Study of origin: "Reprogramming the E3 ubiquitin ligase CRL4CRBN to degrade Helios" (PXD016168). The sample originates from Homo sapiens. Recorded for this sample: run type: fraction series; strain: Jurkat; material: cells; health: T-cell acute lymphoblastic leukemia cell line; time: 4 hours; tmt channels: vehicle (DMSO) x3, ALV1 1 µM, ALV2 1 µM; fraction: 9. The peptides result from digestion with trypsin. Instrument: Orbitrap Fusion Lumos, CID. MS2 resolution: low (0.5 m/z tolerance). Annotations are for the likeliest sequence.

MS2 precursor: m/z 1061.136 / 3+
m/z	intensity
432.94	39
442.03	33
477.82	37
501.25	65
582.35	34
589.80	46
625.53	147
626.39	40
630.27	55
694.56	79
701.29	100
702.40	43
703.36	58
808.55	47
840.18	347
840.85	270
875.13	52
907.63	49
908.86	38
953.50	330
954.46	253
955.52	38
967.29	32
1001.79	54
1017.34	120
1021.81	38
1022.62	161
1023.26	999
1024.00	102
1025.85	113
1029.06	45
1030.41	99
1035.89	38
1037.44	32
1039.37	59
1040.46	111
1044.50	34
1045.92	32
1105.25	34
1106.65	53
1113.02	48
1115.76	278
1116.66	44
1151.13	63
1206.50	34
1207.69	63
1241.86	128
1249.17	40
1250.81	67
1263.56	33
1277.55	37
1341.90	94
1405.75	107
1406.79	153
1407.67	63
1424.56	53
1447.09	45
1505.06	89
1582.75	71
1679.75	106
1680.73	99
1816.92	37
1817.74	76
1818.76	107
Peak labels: 501.25 -> y3 +YYR; 630.27 -> y4 +E; 701.29 -> y5 +A; 1206.50 -> y9; 840.18 -> y13 2+; 582.35 -> b3 +[TMT6plex]-QSH; 442.03 -> b7 2+; 953.50 -> b8 +A; 589.80 -> b10 2+ +PQ; 625.53 -> b11 2+ +A; 1017.34 -> y17-H3PO4 2+; 1405.75 -> b13-H3PO4; 703.36 -> b13-H3PO4 2+; 1582.75 -> b14-H2O; 1679.75 -> b15-H2O; 1022.62 -> a9; 840.85 -> b15-NH3 2+ or b15-H2O 2+; 1030.41 -> b18-NH3 2+ or b18-H2O 2+; 702.40 -> y5 isotope; 954.46 -> b8 isotope; 1680.73 -> b15-H2O isotope
First choice: [TMT6plex]-QSHAASAAPQASS[Phospho]PPDYTM[Oxidation]AWAEYYR, likely or [TMT6plex]-QSHAASAAPQAS[Phospho]SPPDYTM[Oxidation]AWAEYYR, long shot
Protein match: Far upstream element-binding protein 3 (FUBP3, Q96I24) | Residues: 527-552